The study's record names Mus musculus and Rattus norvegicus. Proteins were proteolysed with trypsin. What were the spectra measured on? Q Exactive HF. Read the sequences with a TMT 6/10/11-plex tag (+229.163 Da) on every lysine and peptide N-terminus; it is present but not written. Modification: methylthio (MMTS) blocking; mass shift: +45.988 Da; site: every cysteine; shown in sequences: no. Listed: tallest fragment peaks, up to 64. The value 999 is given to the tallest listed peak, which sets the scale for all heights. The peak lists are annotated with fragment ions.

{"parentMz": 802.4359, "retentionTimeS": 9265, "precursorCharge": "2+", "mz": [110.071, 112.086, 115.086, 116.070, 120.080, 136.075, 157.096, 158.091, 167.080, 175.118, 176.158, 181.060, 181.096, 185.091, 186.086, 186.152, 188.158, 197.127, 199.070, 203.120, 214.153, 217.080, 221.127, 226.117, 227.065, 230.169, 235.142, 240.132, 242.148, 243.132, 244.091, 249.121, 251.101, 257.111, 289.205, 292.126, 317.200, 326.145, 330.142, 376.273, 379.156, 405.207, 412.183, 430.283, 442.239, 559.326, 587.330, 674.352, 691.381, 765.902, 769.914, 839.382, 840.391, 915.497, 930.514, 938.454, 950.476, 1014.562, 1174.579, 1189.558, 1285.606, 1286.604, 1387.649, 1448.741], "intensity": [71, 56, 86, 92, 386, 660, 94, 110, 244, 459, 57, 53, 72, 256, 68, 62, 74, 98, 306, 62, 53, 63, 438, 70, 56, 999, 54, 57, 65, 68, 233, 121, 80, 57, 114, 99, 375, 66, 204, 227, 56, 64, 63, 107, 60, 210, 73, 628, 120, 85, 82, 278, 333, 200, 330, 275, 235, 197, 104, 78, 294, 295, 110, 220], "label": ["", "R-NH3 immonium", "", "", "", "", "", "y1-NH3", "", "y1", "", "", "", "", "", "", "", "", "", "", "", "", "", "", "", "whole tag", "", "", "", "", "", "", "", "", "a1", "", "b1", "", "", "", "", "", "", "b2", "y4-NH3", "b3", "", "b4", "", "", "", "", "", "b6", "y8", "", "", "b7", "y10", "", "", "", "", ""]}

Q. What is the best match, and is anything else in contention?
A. SLEDQLVMVGQR 0.99